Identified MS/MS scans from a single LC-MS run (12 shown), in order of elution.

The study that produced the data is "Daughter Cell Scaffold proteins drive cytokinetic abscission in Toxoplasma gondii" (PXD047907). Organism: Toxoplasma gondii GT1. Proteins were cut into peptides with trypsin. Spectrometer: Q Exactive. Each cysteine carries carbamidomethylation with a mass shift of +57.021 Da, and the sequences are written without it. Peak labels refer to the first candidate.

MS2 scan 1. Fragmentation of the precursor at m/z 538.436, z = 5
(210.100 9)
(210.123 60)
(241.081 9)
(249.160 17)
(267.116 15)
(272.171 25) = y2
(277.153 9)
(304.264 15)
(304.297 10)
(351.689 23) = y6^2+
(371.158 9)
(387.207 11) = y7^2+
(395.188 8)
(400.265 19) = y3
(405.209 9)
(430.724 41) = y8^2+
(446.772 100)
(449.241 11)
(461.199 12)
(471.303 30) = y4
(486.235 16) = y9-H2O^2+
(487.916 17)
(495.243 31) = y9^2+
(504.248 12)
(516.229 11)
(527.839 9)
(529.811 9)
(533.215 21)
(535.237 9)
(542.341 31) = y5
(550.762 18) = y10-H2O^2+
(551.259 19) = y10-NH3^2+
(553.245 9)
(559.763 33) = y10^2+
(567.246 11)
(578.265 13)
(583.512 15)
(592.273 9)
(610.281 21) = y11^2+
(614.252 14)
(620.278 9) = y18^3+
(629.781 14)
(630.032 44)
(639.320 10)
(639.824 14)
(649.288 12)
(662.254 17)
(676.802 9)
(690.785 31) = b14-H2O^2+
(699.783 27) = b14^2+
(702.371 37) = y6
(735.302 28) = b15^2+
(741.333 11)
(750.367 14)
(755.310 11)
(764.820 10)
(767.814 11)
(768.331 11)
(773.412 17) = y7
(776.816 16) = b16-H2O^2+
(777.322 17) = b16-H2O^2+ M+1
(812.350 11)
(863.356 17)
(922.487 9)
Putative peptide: GDGEERGEATHGSDATEESACAAKPR, probability 0.90
Backbone bonds with an ion: 12 of 25; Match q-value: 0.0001; Source protein: HECT-type E3 ubiquitin transferase (TGGT1_295710, S7UJ61); Residues: 6752-6777

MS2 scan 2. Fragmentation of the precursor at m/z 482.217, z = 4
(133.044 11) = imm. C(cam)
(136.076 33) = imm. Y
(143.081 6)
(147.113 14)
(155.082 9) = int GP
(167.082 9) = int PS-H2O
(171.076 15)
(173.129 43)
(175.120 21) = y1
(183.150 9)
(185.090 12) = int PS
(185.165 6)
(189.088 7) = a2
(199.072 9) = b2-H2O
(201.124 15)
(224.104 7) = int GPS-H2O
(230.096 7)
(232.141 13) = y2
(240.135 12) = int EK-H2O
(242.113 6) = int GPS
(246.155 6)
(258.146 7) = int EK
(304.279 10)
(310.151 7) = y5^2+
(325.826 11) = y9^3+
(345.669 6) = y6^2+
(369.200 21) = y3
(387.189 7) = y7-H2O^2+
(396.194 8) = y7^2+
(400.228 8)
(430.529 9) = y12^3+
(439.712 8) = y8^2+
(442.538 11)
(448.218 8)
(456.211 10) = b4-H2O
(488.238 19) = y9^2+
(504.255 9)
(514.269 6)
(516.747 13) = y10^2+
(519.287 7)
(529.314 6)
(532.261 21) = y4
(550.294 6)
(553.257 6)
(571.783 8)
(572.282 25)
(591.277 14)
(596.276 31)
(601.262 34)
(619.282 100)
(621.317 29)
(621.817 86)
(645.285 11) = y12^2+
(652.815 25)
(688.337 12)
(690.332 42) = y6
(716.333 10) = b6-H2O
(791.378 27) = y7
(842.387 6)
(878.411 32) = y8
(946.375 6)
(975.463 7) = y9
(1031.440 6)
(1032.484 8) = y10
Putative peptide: ESEKYPCGPSTASYHGR, probability 0.99
Backbone bonds with an ion: 11 of 16; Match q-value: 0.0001; Source protein: Chitinase-like protein CLP1 (TGGT1_293770, A0A125YKR7); Residues: 187-203

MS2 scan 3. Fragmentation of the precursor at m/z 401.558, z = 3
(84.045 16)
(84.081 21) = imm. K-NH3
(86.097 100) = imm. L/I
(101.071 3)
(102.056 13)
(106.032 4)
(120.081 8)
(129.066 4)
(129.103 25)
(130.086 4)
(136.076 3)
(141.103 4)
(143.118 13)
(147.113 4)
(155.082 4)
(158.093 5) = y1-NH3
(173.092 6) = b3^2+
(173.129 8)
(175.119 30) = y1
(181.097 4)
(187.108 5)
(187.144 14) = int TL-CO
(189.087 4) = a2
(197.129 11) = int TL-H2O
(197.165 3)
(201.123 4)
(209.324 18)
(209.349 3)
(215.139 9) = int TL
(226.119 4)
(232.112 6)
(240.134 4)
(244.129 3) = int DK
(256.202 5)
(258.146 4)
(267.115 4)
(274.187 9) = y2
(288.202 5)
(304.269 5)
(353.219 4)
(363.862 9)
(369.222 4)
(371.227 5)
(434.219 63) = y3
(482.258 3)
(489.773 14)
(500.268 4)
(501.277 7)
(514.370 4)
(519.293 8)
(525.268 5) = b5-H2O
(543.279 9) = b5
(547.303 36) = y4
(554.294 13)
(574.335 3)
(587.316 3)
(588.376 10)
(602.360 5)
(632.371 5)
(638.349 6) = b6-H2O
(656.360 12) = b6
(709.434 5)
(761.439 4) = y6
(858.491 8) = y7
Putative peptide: TDKPTLICVR, probability 0.99
Backbone bonds with an ion: 7 of 9; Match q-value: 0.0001; Source protein: Transketolase (TGGT1_318310, S7VTA7); Residues: 267-276

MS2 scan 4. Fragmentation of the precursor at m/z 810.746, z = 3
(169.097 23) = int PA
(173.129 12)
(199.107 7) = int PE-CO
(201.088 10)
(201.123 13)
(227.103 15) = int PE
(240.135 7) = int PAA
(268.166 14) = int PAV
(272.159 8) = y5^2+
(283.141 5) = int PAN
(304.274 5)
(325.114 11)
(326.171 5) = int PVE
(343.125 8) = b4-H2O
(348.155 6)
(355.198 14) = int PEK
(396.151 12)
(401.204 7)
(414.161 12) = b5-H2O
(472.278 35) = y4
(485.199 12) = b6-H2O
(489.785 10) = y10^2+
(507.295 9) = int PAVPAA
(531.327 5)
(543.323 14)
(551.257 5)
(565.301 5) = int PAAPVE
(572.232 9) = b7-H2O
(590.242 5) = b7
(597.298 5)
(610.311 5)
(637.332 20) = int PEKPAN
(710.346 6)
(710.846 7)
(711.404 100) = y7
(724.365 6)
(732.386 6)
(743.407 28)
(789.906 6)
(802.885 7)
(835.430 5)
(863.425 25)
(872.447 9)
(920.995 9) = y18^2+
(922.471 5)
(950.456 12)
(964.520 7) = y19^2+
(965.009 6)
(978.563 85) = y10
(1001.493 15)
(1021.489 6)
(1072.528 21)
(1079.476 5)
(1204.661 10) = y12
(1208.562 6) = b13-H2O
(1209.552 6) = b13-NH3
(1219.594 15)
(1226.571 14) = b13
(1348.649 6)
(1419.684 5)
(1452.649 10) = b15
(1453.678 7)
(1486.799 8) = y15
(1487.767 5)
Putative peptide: ESGSAASPEKPANPEPAVPAAPVEK, probability 0.90
Backbone bonds with an ion: 8 of 24; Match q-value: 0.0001; Source protein: Uncharacterized protein (TGGT1_310420, S7UTB2); Residues: 14-38

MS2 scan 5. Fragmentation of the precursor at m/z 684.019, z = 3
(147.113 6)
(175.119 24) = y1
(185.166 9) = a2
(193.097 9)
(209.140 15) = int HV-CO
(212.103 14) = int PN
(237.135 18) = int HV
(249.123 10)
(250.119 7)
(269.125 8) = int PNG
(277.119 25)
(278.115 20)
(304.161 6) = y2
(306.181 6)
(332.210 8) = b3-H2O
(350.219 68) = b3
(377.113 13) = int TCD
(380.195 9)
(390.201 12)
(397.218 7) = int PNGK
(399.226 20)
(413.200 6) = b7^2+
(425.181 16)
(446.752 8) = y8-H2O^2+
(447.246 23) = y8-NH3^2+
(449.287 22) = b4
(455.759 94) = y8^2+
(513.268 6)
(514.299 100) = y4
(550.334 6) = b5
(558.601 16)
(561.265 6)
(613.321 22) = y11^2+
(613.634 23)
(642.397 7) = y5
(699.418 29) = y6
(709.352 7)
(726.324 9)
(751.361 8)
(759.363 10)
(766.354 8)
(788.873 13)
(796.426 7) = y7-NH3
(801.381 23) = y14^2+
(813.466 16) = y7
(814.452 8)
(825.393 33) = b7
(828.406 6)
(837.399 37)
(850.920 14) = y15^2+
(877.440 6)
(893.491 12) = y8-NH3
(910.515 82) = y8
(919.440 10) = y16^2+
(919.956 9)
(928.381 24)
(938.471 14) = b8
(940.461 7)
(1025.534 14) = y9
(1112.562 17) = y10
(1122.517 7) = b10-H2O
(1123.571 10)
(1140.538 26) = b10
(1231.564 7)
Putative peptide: VLHVTCDISDPNGKPLER, probability 0.99
Backbone bonds with an ion: 14 of 17; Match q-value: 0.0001; Source protein: Lengsin (TGGT1_273490, S7WJT1); Residues: 92-109

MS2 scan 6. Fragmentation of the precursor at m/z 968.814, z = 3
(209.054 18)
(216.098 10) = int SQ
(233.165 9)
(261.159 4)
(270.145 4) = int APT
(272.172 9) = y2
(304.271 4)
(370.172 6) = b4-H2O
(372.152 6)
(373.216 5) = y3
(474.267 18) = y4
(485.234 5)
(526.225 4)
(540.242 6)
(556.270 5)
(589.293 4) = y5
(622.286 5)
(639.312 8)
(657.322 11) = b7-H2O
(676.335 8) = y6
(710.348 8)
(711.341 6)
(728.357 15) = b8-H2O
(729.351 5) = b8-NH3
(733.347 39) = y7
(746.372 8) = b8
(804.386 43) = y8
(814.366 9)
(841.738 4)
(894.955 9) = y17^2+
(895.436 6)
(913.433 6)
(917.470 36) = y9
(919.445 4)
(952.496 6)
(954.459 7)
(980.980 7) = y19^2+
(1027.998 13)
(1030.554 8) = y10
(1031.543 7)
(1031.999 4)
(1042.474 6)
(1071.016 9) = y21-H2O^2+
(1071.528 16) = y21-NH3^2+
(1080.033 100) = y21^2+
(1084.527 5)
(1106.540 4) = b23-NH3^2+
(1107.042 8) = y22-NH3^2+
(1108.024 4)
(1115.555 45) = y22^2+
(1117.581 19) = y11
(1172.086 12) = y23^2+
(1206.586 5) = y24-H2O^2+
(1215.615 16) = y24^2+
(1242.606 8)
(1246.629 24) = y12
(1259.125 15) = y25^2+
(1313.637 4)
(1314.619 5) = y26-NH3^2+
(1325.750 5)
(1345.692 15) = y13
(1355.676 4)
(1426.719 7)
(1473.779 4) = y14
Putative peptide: TASQSSLAPTGDNNSKVESIIAGSDTTPR, probability 0.99
Backbone bonds with an ion: 20 of 28; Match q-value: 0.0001

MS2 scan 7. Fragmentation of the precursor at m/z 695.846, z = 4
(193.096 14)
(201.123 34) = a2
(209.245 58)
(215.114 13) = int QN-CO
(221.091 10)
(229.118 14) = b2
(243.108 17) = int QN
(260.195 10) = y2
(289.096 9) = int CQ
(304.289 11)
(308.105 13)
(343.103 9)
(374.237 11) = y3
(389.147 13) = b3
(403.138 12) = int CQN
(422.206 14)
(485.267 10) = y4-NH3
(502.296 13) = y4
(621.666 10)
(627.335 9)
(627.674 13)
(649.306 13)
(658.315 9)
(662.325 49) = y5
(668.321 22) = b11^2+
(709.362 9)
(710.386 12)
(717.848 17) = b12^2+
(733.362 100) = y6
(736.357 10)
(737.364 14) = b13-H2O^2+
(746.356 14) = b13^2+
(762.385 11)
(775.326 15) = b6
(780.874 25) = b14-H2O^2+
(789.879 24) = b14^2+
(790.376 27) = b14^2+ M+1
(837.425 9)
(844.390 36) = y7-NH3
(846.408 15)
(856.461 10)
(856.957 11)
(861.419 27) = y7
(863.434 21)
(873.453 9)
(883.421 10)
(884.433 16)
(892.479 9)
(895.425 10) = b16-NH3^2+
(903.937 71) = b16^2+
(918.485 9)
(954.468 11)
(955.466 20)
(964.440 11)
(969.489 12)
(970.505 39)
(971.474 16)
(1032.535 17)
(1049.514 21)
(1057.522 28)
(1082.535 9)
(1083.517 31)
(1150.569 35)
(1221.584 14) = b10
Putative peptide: DLCKEEPVHINVGSLDLQACQNIK, probability 0.99
Backbone bonds with an ion: 15 of 23; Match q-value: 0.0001; Source protein: RNA helicase (TGGT1_236650, A0A125YWJ5); Residues: 327-350

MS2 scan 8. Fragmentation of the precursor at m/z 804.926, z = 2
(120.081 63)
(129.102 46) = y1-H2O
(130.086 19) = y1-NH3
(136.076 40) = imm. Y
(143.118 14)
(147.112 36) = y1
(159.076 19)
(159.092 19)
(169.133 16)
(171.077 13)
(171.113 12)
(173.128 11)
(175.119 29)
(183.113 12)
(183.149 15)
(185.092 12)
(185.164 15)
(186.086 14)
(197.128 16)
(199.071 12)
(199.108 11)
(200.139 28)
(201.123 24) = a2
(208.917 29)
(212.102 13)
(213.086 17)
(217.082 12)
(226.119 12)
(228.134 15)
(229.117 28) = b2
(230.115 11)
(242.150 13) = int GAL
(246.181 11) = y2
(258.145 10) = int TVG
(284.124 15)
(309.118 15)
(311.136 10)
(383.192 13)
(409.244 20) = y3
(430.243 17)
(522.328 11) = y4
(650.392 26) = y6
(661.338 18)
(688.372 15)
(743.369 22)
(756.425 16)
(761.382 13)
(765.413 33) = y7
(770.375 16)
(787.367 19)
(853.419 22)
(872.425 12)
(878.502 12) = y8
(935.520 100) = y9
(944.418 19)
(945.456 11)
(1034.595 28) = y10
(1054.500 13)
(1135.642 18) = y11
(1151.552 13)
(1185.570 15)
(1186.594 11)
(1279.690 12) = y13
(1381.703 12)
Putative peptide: LDTGSTVGIDGALYVK, probability 0.99
Backbone bonds with an ion: 12 of 15; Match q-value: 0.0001; Source protein: Hexokinase (HXK, Q969A8); Residues: 410-425

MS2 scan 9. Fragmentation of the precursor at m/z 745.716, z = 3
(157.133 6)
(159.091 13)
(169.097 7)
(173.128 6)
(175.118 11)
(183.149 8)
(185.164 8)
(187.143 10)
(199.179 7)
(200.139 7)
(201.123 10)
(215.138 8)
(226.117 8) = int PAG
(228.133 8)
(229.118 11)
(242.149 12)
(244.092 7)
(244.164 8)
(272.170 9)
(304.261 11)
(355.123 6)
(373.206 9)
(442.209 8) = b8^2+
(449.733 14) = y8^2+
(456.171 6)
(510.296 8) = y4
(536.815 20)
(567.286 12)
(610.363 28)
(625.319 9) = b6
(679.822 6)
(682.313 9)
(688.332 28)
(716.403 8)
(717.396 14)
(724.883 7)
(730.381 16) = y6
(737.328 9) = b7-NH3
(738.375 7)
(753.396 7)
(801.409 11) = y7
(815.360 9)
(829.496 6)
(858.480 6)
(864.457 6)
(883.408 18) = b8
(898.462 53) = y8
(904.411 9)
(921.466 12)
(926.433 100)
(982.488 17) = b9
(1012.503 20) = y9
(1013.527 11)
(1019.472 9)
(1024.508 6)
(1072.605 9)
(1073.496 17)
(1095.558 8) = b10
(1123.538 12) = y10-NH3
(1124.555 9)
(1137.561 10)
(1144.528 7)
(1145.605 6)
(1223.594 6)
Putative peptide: DNKGPLEEVLQNPAGYSLYK, probability 0.90
Backbone bonds with an ion: 9 of 19; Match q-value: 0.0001; Source protein: Uncharacterized protein (TGGT1_275650, A0A125YZ25); Residues: 45-64

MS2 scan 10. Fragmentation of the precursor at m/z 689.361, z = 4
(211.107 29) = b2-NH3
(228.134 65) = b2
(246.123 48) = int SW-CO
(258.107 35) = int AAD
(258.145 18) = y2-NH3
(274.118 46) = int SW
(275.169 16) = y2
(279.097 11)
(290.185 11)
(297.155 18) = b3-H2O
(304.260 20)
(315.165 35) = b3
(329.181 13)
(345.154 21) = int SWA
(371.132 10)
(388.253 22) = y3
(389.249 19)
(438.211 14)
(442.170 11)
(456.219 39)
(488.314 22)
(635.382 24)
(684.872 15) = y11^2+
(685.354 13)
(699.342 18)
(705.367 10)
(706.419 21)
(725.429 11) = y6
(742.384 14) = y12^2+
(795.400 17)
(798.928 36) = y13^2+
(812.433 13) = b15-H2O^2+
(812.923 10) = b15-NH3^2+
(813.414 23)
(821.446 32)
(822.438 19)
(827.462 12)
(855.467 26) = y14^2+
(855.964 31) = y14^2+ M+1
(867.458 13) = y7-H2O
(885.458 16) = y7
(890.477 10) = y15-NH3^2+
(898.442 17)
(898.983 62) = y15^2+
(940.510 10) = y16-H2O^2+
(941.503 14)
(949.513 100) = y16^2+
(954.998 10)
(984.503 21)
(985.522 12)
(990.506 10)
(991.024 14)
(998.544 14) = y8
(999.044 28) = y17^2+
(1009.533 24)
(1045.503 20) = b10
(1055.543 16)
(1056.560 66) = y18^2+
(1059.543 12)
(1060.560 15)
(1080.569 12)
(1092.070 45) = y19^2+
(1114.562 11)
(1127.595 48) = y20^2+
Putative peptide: LNSWAADVTSLLDRVDLCSHLIQK, probability 0.99
Backbone bonds with an ion: 17 of 23; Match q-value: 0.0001; Source protein: Putative 26s proteasome subunit p55 (TGGT1_261210, A0A125YZG8); Residues: 442-465

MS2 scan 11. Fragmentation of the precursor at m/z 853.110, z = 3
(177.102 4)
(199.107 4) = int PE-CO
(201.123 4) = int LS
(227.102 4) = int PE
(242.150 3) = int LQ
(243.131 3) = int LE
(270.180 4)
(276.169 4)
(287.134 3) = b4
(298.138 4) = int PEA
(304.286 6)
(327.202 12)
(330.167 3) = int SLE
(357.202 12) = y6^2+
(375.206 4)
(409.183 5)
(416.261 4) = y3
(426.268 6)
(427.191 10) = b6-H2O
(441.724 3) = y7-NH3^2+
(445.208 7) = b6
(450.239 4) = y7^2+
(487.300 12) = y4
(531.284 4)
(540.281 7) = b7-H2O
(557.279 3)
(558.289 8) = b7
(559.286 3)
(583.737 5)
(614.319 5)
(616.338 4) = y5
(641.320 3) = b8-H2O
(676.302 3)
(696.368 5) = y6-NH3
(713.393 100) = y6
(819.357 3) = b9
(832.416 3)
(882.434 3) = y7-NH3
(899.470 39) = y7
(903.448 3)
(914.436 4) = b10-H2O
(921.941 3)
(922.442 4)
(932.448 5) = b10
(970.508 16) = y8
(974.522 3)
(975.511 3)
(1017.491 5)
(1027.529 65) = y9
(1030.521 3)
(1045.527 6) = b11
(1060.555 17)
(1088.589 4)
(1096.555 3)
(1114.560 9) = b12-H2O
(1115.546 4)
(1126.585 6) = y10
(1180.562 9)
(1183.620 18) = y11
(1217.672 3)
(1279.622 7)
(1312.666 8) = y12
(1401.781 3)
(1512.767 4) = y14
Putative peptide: SAAGSAITCLLSLEGVGAWPEALQR, probability 0.99
Backbone bonds with an ion: 16 of 24; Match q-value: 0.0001; Source protein: HEAT repeat-containing protein (TGGT1_216590, S7UM02); Residues: 136-160

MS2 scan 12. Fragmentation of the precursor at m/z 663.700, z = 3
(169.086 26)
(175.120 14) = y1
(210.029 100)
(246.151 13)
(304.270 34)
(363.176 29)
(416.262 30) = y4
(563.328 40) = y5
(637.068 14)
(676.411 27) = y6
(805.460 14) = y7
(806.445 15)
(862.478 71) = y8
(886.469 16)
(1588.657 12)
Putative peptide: GAPEALGSLFALGELFAVAR, probability 0.90
Backbone bonds with an ion: 6 of 19; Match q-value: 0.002; Source protein: HEAT repeat-containing protein (TGGT1_280540, S7W9G6); Residues: 1481-1500